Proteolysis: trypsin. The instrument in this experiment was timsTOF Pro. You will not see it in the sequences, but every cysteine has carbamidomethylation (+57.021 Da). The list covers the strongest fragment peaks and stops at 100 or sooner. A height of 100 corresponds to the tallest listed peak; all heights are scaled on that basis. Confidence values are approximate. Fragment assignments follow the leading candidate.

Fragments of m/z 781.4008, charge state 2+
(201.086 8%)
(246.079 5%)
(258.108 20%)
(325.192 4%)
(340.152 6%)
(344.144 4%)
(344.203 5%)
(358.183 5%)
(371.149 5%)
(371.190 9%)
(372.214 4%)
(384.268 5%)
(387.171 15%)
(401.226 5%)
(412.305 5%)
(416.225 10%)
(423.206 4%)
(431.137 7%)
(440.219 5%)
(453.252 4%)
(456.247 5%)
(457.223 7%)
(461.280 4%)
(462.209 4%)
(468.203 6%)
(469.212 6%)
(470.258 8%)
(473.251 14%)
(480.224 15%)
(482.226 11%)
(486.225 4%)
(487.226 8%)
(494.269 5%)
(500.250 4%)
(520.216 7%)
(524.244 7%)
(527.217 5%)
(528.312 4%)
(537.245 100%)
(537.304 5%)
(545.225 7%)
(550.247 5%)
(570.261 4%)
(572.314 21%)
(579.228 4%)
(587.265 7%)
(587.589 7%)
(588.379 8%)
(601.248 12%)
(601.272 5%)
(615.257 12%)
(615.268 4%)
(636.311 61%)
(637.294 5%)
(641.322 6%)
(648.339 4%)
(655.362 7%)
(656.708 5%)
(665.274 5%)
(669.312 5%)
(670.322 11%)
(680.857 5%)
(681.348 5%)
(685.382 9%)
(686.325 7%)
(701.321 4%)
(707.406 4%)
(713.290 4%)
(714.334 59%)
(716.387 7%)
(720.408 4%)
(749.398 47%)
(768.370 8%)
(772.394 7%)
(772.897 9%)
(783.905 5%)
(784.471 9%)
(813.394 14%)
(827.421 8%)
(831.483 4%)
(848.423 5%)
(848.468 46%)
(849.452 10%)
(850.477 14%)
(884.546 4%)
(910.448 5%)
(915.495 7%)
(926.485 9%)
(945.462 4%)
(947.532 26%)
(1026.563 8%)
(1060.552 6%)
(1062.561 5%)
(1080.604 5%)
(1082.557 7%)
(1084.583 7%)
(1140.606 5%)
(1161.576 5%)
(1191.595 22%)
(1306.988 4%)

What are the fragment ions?
258.108 is b(3)+ | 344.144 is int(DEV) | 371.190 is b(4)+ | 416.225 is y(8)-NH3++ | 423.206 is y(3)+ | 462.209 is y(4)-H2O+ | 468.203 is b(5)-H2O+ | 480.224 is y(4)+ | 486.225 is b(5)+ | 520.216 is y(5)-NH3+ | 537.245 is y(5)+ | 572.314 is y(6)-CH4SO+ | 587.265 is a(6)+ | 615.257 is b(6)+ | 636.311 is y(6)+ | 714.334 is b(7)+ | 749.398 is y(7)+ | 772.394 is prec-H2O++ | 772.897 is prec-NH3++ | 784.471 is y(8)-CH4SO+ | 813.394 is b(8)+ | 848.468 is y(8)+ | 926.485 is b(9)+ | 947.532 is y(9)+ | 1082.557 is b(11)+ | 1191.595 is y(11)+

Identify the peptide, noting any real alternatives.
AGEIDEVVLVGGM(ox)TR
P(correct): 99%

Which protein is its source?
Chaperone protein DnaK (dnaK, Q57AD7), residues 326 to 340.

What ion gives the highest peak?
m/z 537.245 corresponds to y(5)+, i.e. the last 5 residues (GGMTR), charge 1+.